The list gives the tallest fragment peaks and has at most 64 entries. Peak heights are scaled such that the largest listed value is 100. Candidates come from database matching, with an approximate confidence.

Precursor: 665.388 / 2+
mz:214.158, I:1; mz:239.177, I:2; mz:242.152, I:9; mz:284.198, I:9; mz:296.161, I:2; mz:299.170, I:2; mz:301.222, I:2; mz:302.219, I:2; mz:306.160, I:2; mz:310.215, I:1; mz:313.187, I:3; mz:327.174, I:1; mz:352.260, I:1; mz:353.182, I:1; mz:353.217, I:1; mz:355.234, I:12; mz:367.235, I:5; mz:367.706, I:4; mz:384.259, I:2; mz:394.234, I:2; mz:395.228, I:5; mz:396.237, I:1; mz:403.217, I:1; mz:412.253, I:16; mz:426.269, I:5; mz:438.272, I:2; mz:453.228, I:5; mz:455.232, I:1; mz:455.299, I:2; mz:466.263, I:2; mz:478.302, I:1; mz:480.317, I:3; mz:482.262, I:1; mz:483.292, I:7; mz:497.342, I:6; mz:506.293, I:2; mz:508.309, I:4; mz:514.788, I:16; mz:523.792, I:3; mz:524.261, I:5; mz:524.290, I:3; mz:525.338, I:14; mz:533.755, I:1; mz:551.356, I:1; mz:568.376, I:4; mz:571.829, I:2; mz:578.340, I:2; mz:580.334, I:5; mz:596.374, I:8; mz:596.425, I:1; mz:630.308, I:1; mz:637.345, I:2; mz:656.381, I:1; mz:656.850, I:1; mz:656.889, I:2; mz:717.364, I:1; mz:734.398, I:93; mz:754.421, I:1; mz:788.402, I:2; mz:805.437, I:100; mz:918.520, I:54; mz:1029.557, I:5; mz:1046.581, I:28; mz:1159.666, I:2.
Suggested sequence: GIIQIAPLAFMR
ID confidence: secure
Alternative assignments: -
Elemental formula: C62H104N16O14S; Theoretical neutral mass: 1328.7639 Da; Explained intensity: 83%; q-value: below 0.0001; Precursor neutral mass: 1328.761 Da; Order not shown by the fragments: G1-I2, M11-R12
Fragment ions: b3 (284.198); y2 (306.160); internal-QIA (313.187); internal-APLA (353.217); internal-IIQ (355.234); y6^2 (367.706); a4 (384.259); b4-17 (395.228); y7^2 (403.217); b4 (412.253); internal-IQIA (426.269); y3 (453.228); a5 (497.342); b5-17 (508.309); y9^2 (523.792); y4 (524.261); y9^2 isotope (524.290); b5 (525.338); a6 (568.376); y10-17^2 (571.829); y10^2 (580.334); b6 (596.374); y5 (637.345); p-18^2 (656.381); p-18^2 isotope (656.889); y6-17 (717.364); y6 (734.398); y7-17 (788.402); y7 (805.437); y8 (918.520); y9-17 (1029.557); y9 (1046.581); y10 (1159.666)

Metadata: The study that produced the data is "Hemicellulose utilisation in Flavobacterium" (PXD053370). Taxon: Flavobacterium sp. F52. Recorded for this sample: material: whole cells; medium: minimal A medium with glucose. Digestion protease: trypsin. Measurements were performed with Orbitrap Fusion as the instrument.